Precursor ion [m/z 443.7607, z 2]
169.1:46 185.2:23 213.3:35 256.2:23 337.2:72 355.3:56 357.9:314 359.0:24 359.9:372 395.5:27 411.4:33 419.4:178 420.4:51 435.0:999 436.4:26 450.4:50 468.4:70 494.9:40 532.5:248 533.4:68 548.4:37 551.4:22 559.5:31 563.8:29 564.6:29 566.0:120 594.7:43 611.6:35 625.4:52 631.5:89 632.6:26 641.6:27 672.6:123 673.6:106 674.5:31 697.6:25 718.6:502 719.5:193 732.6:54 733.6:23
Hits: {"GPTVLPFR": 0.98}
PTMs: none
Chemical formula: C42H67N11O10
Mass error: -0.4 ppm
Explained intensity: 52%
Bonds covered: 4 of 7
Observed mass: 885.507 Da
Residues whose order the peaks leave open: G1-P2, P6-R8
Assigned peaks: {"256.2": "b3", "355.3": "b4", "357.9": "y6-H2O²⁺", "419.4": "y3", "420.4": "y3 M+1", "435.0": "precursor-H2O²⁺", "450.4": "b5-H2O", "468.4": "b5", "532.5": "y4", "533.4": "y4 M+1", "631.5": "y5", "632.6": "y5 M+1", "732.6": "y6", "733.6": "y6 M+1"}

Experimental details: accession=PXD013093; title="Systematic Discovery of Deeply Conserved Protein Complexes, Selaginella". Species of origin: Selaginella moellendorffii. The sample: run type: fraction series; material: green tissue; extract: native protein extract, size exclusion chromatography; fraction: SEC fraction 20. Digestion of the proteins employed trypsin. The mass spectrometer used for acquisition was Orbitrap Fusion Lumos. The fragment scans are low resolution (about ±0.5 m/z).